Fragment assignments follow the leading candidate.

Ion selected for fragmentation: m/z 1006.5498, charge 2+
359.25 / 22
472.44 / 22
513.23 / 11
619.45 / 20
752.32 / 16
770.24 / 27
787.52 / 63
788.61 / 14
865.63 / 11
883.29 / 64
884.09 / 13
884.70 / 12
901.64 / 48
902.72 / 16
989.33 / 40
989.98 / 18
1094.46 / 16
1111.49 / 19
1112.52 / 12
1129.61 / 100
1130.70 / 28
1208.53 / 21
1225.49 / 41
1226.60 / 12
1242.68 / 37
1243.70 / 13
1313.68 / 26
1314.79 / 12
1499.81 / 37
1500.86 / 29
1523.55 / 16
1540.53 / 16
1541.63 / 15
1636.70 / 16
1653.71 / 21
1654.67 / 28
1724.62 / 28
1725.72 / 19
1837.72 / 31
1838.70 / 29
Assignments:
ion	m/z
y3	359.25
y4	472.44
b5	513.23
y5	619.45
b8-H2O	752.32
b8	770.24
y7	787.52
y7 isotope	788.61
b9	883.29
y8	901.64
y8 isotope	902.72
b11-NH3	1094.46
b11	1111.49
b11 isotope	1112.52
y10	1129.61
y10 isotope	1130.70
b12-NH3	1208.53
b12	1225.49
b12 isotope	1226.60
y11	1242.68
y11 isotope	1243.70
y12	1313.68
y12 isotope	1314.79
y14	1499.81
y14 isotope	1500.86
b15-NH3	1523.55
b15	1540.53
b15 isotope	1541.63
b16-NH3	1636.70
b16	1653.71
b17	1724.62
b18	1837.72
b18 isotope	1838.70
Proposed peptides:
  SAQLIGEAINNNPAFLALR | 0.99
Formula: C89H146N26O27 | Monoisotopic mass: 2011.0851 Da | Precursor neutral mass: 2011.085 Da | Residues the ladder does not order: S1-I5, G6-E7, P13-A14

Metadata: Biological source: Oryza sativa. Sample details: material: undifferentiated cultured cells; extract: tryptic digest. Proteins were subjected to digestion with trypsin. Measurements were performed with LTQ Orbitrap as the instrument. The fragment scans are low resolution (about ±0.5 m/z).